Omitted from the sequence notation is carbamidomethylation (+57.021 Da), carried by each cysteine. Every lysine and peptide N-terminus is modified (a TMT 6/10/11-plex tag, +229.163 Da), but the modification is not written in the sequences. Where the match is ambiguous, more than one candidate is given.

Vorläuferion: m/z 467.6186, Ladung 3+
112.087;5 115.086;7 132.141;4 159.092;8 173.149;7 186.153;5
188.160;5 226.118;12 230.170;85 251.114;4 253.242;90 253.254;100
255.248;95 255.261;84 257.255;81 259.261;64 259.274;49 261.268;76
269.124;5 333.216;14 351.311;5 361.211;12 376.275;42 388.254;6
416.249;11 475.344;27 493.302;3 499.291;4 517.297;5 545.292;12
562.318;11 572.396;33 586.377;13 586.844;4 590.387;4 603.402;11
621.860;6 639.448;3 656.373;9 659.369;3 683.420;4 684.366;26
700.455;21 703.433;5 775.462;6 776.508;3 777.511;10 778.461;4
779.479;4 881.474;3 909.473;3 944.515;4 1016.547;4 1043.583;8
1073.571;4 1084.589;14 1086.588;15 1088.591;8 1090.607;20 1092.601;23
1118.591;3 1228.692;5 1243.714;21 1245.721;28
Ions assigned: y1 +K at 376.28, y2 +V at 475.34, y3 +Q at 603.40, y4 +P at 700.46, y6^2 +ER at 493.30, b1 +W at 416.25, b2 +E at 545.29, y3-17 at 586.38, b3-17 at 684.37, b5-17 at 909.47, a1 at 388.25, a2 at 517.30, imm. R-17 at 112.09, imm. W at 159.09, intact tag at 230.17
First choice: WERPQVK (confidence 99%)
Modified residues: only the fixed ones | Chemical formula: C59[13C]8H107N15[15N]2O15 | Explained intensity: 22% | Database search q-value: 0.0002 | Protein's organism: Mytilus galloprovincialis | Measured neutral mass: 1399.834 Da

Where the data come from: Sample organism: Mytilus galloprovincialis. Conditions of this sample: material: oocytes; multiplexed conditions: seawater control, DMSO 1.5 M, ethylene glycol 1.5 M, each cryoprotectant with flash freezing or monitored slow freezing; fraction: 6. The protease used was trypsin. MS/MS acquired on LTQ Orbitrap Elite.